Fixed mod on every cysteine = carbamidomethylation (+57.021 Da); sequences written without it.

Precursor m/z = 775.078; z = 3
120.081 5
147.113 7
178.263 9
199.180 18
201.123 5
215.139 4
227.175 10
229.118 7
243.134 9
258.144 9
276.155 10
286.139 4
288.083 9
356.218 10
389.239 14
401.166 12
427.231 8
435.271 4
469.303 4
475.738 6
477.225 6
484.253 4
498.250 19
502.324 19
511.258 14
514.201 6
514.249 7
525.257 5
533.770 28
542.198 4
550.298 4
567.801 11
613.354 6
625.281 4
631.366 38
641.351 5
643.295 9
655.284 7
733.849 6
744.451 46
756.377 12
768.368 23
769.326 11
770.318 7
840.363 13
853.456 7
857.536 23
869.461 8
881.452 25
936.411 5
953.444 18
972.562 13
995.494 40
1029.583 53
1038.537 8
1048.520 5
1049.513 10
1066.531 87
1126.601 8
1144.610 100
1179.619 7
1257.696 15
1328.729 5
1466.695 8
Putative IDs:
* LIAHDW[+31.9898]LNALDGDLIELLEK [0.90]
Modified residues: dioxidation on W6
Theoretical neutral mass: 2322.2107 Da
Explained intensity: 81%
Order not shown by the fragments: A3-H4
Fragment matches:
120.081 5 ?
147.113 7 y1
178.263 9 ?
199.180 18 a2
201.123 5 internal LD-CO
215.139 4 internal IE-CO
227.175 10 b2
229.118 7 internal LD
243.134 9 internal IE
258.144 9 y2-H2O
276.155 10 y2
286.139 4 internal LDG
288.083 9 internal DGD
356.218 10 internal LIE
389.239 14 y3
401.166 12 internal LDGD
427.231 8 ?
435.271 4 b4
469.303 4 internal LIEL
475.738 6 ?
477.225 6 ?
484.253 4 ?
498.250 19 b8^2+
502.324 19 y4
511.258 14 ?
514.201 6 ?
514.249 7 ?
525.257 5 b9-NH3^2+
533.770 28 b9^2+
542.198 4 internal AHDW[+31.9898]
550.298 4 b5
567.801 11 ?
613.354 6 y5-H2O
625.281 4 ?
631.366 38 y5
641.351 5 ?
643.295 9 ?
655.284 7 ?
733.849 6 b13^2+
744.451 46 y6
756.377 12 ?
768.368 23 b6
769.326 11 ?
770.318 7 ?
840.363 13 ?
853.456 7 a7
857.536 23 y7
869.461 8 ?
881.452 25 b7
936.411 5 ?
953.444 18 ?
972.562 13 y8
995.494 40 b8
1029.583 53 y9
1038.537 8 a9
1048.520 5 b9-H2O
1049.513 10 b9-NH3
1066.531 87 b9
1126.601 8 y10-H2O
1144.610 100 y10
1179.619 7 b10
1257.696 15 y11
1328.729 5 y12
1466.695 8 b13

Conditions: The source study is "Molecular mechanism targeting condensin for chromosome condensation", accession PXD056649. The sample was obtained from Saccharomyces cerevisiae. Experimental condition: material: recombinant full-length Sgo1 with condensin holo-complex; treatment: BS3 crosslinking; extract: gel band, GluC then trypsin digest. Proteins were digested with trypsin. Which instrument? Orbitrap Fusion Lumos.